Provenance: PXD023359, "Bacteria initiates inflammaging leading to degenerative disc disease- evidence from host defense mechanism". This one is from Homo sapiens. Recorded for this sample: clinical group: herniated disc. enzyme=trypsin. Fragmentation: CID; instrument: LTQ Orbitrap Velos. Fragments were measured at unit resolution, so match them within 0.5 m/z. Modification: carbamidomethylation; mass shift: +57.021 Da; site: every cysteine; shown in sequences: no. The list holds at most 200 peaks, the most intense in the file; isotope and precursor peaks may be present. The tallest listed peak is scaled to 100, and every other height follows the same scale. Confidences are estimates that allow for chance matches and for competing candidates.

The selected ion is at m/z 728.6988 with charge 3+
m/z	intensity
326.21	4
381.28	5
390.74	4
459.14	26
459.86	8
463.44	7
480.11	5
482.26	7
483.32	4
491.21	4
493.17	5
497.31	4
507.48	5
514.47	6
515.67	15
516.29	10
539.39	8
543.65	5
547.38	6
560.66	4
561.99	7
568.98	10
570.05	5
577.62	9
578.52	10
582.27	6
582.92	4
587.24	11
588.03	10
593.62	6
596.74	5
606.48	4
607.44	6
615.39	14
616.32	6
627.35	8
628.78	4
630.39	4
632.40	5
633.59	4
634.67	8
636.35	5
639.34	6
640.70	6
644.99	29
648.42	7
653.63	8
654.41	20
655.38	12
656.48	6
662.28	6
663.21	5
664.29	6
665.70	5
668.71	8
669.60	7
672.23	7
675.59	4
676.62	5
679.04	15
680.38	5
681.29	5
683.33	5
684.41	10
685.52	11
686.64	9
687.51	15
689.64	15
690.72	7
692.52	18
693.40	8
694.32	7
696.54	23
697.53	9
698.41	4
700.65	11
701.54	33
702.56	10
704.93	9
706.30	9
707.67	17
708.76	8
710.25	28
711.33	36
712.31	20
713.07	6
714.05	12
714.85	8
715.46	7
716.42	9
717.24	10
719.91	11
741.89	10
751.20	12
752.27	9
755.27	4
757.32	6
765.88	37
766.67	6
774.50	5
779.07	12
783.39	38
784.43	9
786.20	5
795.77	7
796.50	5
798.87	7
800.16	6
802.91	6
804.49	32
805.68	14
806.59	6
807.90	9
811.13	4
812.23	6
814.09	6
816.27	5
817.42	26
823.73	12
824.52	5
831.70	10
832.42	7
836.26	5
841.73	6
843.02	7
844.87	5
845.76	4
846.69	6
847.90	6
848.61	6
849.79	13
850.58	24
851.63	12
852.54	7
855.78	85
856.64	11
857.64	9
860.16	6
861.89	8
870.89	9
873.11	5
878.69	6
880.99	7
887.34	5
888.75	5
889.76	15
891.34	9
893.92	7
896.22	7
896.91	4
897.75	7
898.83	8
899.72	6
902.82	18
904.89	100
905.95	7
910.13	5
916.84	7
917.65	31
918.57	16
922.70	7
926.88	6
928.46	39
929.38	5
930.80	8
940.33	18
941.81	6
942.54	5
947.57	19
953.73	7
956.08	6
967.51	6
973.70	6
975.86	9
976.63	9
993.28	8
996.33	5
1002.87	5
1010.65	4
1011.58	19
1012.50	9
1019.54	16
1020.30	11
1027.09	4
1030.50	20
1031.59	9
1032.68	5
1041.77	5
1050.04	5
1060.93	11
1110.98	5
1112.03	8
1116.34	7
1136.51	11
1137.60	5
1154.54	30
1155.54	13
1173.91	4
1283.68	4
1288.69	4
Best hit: RLDFTGNLIE[Methyl]DIEDGTFSK (90%)
Calculated monoisotopic mass: 2183.0746 Da
Intensity explained: 19%
Cleavages seen: 11 of 18
Organism: Homo sapiens
Matched peaks: y3 at 381.28; y4 at 482.26; y5 at 539.39; y6 at 654.41; y7 at 783.39; y9 at 1011.58; y10 at 1154.54; b7 at 804.49; b8 at 917.65; b11 at 1288.69; b11^2+ at 644.99; b12^2+ at 701.54; b13^2+ at 765.88; b14^2+ at 823.73; b18^2+ at 1019.54; b5-H2O at 615.39; b5-H2O M+1 at 616.32; y7 M+1 at 784.43; b7 M+1 at 805.68; b8 M+1 at 918.57; y9 M+1 at 1012.50; y10 M+1 at 1155.54